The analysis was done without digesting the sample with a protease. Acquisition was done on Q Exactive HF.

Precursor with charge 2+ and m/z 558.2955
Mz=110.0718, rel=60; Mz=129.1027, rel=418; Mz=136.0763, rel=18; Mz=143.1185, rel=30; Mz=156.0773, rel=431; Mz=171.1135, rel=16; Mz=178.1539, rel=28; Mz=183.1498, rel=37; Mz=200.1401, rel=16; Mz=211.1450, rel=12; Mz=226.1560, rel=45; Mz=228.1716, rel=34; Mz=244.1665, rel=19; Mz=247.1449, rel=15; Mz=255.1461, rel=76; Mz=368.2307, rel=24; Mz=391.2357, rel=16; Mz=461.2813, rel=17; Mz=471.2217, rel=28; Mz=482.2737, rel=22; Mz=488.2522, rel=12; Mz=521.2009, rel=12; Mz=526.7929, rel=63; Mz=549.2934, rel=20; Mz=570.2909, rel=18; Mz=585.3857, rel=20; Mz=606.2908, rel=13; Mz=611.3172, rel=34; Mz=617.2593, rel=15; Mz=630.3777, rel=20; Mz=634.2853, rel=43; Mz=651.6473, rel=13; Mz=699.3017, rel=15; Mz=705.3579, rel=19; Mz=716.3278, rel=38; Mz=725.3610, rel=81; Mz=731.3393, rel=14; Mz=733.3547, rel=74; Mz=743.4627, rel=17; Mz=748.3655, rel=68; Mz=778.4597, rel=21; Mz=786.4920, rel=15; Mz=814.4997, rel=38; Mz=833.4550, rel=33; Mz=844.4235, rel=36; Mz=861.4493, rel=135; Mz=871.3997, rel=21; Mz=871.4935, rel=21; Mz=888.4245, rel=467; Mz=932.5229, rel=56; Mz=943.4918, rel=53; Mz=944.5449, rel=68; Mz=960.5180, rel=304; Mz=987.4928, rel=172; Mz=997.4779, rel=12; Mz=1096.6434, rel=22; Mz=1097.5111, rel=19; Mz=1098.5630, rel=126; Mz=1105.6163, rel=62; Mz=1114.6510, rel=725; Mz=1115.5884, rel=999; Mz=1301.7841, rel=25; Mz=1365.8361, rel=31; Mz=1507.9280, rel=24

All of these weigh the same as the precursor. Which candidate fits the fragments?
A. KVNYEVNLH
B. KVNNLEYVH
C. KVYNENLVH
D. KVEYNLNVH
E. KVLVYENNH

Option: C; peptide: KVYNENLVH. Compare the matched b and y ions: 7 for A, 7 for B, 13 for C, 8 for D and 5 for E.

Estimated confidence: secure, 99%
Ion assignments:
110.0718 → imm H
136.0763 → imm Y
156.0773 → y1
211.1450 → b2-NH3
228.1716 → b2
255.1461 → y2
368.2307 → y3
391.2357 → b3
471.2217 → internal-NENL
482.2737 → y4
488.2522 → b4-NH3
521.2009 → internal-YNEN
549.2934 → precursor-H2O(2+)
611.3172 → y5
725.3610 → y6
731.3393 → b6-NH3
748.3655 → b6
833.4550 → a7
844.4235 → b7-NH3
861.4493 → b7
871.3997 → y7-NH3
888.4245 → y7
932.5229 → a8
943.4918 → b8-NH3
960.5180 → b8
987.4928 → y8
1115.5884 → precursor